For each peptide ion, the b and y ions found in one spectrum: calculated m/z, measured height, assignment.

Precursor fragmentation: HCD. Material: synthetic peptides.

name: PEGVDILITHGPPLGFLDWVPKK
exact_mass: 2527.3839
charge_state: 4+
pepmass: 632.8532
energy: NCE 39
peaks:
* 147.113|11.8 "y(1)"
* 227.103|21.6 "b(2)"
* 275.208|11.5 "y(2)"
* 284.124|16.8 "b(3)"
* 372.261|100.0 "y(3)"
* 383.193|8.1 "b(4)"
* 386.721|1.9 "y(6)^2"
* 443.263|2.2 "y(7)^2"
* 471.329|13.4 "y(4)"
* 498.219|19.8 "b(5)"
* 538.293|3.0 "b(10)^2"
* 566.803|32.5 "b(11)^2"
* 611.304|10.4 "b(6)"
* 615.330|12.3 "b(12)^2"
* 657.408|11.1 "y(5)"
* 698.903|2.2 "y(12)^2"
* 720.398|2.6 "b(14)^2"
* 724.388|7.1 "b(7)"
* 748.909|4.8 "b(15)^2"
* 772.435|18.9 "y(6)"
* 795.943|1.2 "y(14)^2"
* 822.443|2.0 "b(16)^2"
* 837.472|3.1 "b(8)"
* 885.519|7.6 "y(7)"
* 936.499|1.5 "b(18)^2"
* 938.519|2.3 "b(9)"
* 1075.578|1.6 "b(10)"
* 1089.609|3.0 "y(9)"
* 1132.600|3.4 "b(11)"
* 1299.746|1.1 "y(11)"
* 1453.820|1.4 "y(13)"

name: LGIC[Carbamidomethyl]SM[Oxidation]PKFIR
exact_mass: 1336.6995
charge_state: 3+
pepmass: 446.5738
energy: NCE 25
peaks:
* 171.113|7.4 "b(2)"
* 175.119|2.1 "y(1)"
* 284.197|1.3 "b(3)"
* 288.203|0.8 "y(2)"
* 330.713|0.8 "y(5)^2"
* 404.231|1.3 "y(6)^2"
* 435.271|1.8 "y(3)"
* 444.228|0.2 "b(4)"
* 447.747|8.1 "y(7)^2"
* 527.762|54.7 "y(8)^2"
* 563.366|0.3 "y(4)"
* 584.304|26.2 "y(9)^2"
* 612.815|100.0 "y(10)^2"
* 660.419|7.4 "y(5)"
* 807.455|0.9 "y(6)"
* 894.487|2.3 "y(7)"
* 1050.511|0.5 "b(9)"
* 1054.517|1.4 "y(8)"

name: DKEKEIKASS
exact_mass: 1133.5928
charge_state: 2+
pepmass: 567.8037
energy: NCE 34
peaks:
* 106.050|34.3 "y(1)"
* 193.082|83.2 "y(2)"
* 244.129|69.0 "b(2)"
* 264.119|14.2 "y(3)"
* 373.172|66.8 "b(3)"
* 381.721|4.1 "y(7)^2"
* 392.214|67.6 "y(4)"
* 436.248|40.1 "b(7)^2"
* 446.243|9.4 "y(8)^2"
* 471.766|88.7 "b(8)^2"
* 505.298|31.3 "y(5)"
* 510.290|91.1 "y(9)^2"
* 515.282|100.0 "b(9)^2"
* 630.309|26.3 "b(5)"
* 634.341|29.6 "y(6)"
* 743.393|41.2 "b(6)"
* 762.436|49.0 "y(7)"
* 871.488|13.4 "b(7)"
* 891.478|43.8 "y(8)"
* 942.525|14.4 "b(8)"

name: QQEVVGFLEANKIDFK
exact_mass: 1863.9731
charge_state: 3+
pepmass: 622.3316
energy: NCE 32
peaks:
* 147.113|38.6 "y(1)"
* 257.124|8.3 "b(2)"
* 294.181|100.0 "y(2)"
* 386.167|5.0 "b(3)"
* 409.208|17.6 "y(3)"
* 418.237|10.4 "y(7)^2"
* 482.759|6.9 "y(8)^2"
* 522.292|16.7 "y(4)"
* 539.301|25.5 "y(9)^2"
* 612.835|10.2 "y(10)^2"
* 641.346|65.4 "y(11)^2"
* 650.387|6.4 "y(5)"
* 690.880|50.5 "y(12)^2"
* 740.414|10.2 "y(13)^2"
* 764.430|21.0 "y(6)"
* 788.394|7.4 "b(7)"
* 804.935|11.7 "y(14)^2"
* 835.467|40.8 "y(7)"
* 901.478|3.2 "b(8)"
* 964.510|47.9 "y(8)"
* 1077.594|22.5 "y(9)"
* 1224.662|4.2 "y(10)"
* 1281.684|10.7 "y(11)"
* 1380.752|4.0 "y(12)"

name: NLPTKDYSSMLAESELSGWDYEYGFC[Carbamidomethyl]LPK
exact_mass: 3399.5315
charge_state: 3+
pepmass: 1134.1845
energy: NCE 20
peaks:
* 228.134|19.4 "b(2)"
* 244.166|100.0 "y(2)"
* 357.250|28.8 "y(3)"
* 517.280|29.1 "y(4)"
* 661.326|16.4 "b(12)^2"
* 664.349|16.5 "y(5)"
* 721.370|56.9 "y(6)"
* 725.848|28.6 "b(13)^2"
* 769.364|18.2 "b(14)^2"
* 811.353|14.0 "y(13)^2"
* 867.895|19.0 "y(14)^2"
* 884.433|53.1 "y(7)"
* 890.427|16.6 "b(16)^2"
* 919.452|15.4 "b(8)"
* 933.943|18.4 "b(17)^2"
* 962.454|13.8 "b(18)^2"
* 1006.484|19.6 "b(9)"
* 1013.476|41.5 "y(8)"
* 1176.539|33.4 "y(9)"
* 1250.609|20.5 "b(11)"
* 1291.566|48.0 "y(10)"
* 1321.646|25.5 "b(12)"
* 1366.598|13.3 "y(23)^2"
* 1450.688|20.2 "b(13)"
* 1477.646|48.6 "y(11)"
* 1534.667|71.5 "y(12)"
* 1537.720|17.5 "b(14)"
* 1621.699|47.2 "y(13)"

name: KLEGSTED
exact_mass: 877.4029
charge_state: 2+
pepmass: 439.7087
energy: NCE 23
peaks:
* 134.045|100.0 "y(1)"
* 242.186|4.7 "b(2)"
* 263.087|9.8 "y(2)"
* 364.135|7.7 "y(3)"
* 371.229|15.9 "b(3)"
* 616.330|44.5 "b(6)"
* 745.373|74.6 "b(7)"

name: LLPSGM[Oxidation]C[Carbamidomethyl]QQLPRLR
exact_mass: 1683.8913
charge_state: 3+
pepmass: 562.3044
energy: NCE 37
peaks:
* 175.119|38.9 "y(1)"
* 227.175|22.3 "b(2)"
* 271.182|2.5 "y(4)^2"
* 288.203|7.1 "y(2)"
* 327.724|3.4 "y(5)^2"
* 391.753|5.0 "y(6)^2"
* 455.783|11.0 "y(7)^2"
* 535.798|33.4 "y(8)^2"
* 541.357|17.4 "y(4)"
* 609.316|5.0 "y(9)^2"
* 637.826|35.3 "y(10)^2"
* 654.441|5.4 "y(5)"
* 681.342|100.0 "y(11)^2"
* 729.869|41.7 "y(12)^2"
* 782.500|4.1 "y(6)"
* 1070.589|2.5 "y(8)"

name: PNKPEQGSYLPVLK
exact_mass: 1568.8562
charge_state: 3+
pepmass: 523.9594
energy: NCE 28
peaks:
* 147.113|54.6 "y(1)"
* 212.103|24.5 "b(2)"
* 228.663|9.4 "y(4)^2"
* 260.197|41.5 "y(2)"
* 283.650|6.2 "b(5)^2"
* 285.205|2.5 "y(5)^2"
* 340.198|17.0 "b(3)"
* 347.680|14.1 "b(6)^2"
* 359.265|5.1 "y(3)"
* 366.736|5.8 "y(6)^2"
* 376.190|13.7 "b(7)^2"
* 410.252|3.8 "y(7)^2"
* 419.706|17.4 "b(8)^2"
* 456.318|100.0 "y(4)"
* 501.238|20.0 "b(9)^2"
* 557.780|29.9 "b(10)^2"
* 566.293|12.5 "b(5)"
* 567.314|6.6 "y(10)^2"
* 569.402|30.9 "y(5)"
* 606.306|25.7 "b(11)^2"
* 615.840|18.0 "y(11)^2"
* 655.841|24.4 "b(12)^2"
* 679.888|33.0 "y(12)^2"
* 694.352|10.3 "b(6)"
* 712.383|5.0 "b(13)^2"
* 732.465|37.6 "y(6)"
* 736.909|88.0 "y(13)^2"
* 751.373|4.3 "b(7)"
* 819.497|21.0 "y(7)"
* 838.405|4.2 "b(8)"
* 876.519|44.9 "y(8)"
* 1001.469|6.2 "b(9)"
* 1004.578|4.6 "y(9)"
* 1114.553|13.9 "b(10)"
* 1230.673|11.3 "y(11)"
* 1310.674|4.2 "b(12)"

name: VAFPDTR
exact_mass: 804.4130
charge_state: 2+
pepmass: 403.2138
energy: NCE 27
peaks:
* 171.113|42.3 "b(2)"
* 175.119|4.3 "y(1)"
* 244.627|36.5 "y(4)^2"
* 276.167|100.0 "y(2)"
* 318.161|26.3 "y(5)^2"
* 391.194|11.0 "y(3)"
* 488.246|98.4 "y(4)"
* 635.315|57.7 "y(5)"
* 706.352|37.4 "y(6)"

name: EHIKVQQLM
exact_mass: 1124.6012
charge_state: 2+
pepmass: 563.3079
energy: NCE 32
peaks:
* 150.058|47.0 "y(1)"
* 263.142|34.4 "y(2)"
* 267.109|100.0 "b(2)"
* 368.211|11.8 "b(6)^2"
* 380.193|39.9 "b(3)"
* 391.201|5.1 "y(3)"
* 432.240|17.4 "b(7)^2"
* 488.782|13.5 "b(8)^2"
* 498.787|12.8 "y(8)^2"
* 508.288|8.5 "b(4)"
* 519.260|4.0 "y(4)"
* 607.356|17.7 "b(5)"
* 618.328|3.6 "y(5)"
* 735.415|23.9 "b(6)"
* 746.423|28.7 "y(6)"
* 859.507|31.9 "y(7)"
* 863.473|30.4 "b(7)"
* 976.557|5.8 "b(8)"